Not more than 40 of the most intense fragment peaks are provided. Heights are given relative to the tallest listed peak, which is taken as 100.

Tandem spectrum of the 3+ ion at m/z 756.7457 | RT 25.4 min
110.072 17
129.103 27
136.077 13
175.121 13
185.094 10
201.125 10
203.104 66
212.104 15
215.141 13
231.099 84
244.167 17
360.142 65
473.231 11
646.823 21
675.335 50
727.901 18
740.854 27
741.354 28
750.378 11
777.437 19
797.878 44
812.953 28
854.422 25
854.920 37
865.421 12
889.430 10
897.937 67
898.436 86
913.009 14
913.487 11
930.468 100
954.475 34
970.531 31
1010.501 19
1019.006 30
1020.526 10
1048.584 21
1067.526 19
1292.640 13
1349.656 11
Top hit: ATGVDSLAVAIGTAHGRYQGVPK, 90%
PTMs: none; Error: +5.7 ppm; Share of listed intensity explained: 19%; Backbone bonds with an ion: 7 of 22; Order not fixed by the main ion series: A1-T2, G3-V4, S6-L7, A10-V21, P22-K23
Assigned peaks:
m/z 110.072: imm. H
m/z 129.103: y1-H2O
m/z 136.077: imm. Y
m/z 212.104: b3-H2O
m/z 244.167: y2
m/z 727.901: y14²⁺
m/z 777.437: y15²⁺
m/z 812.953: y16²⁺
m/z 913.009: y18²⁺
m/z 970.531: y19²⁺
m/z 1048.584: y21²⁺
Probably co-isolated: TEELSLNMGPQHPSMHGVFR/3 at m/z 756.37, with y1 175.121, b2 231.099, b3 360.142, y8 930.468, y9 1067.526, y11 1292.640, y12 1349.656

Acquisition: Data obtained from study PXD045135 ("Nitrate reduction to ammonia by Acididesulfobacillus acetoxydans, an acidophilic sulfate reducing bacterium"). Organism of origin: Acididesulfobacillus acetoxydans. Sample details: strain: DSM 29876; material: cells; medium: anoxic basal medium with glycerol and yeast extract; time: mid-exponential phase; treatment: nitrate as electron acceptor (20 mM nitrate). Proteins were subjected to digestion with trypsin. Instrument: Orbitrap Exploris 480 (fragmentation by HCD).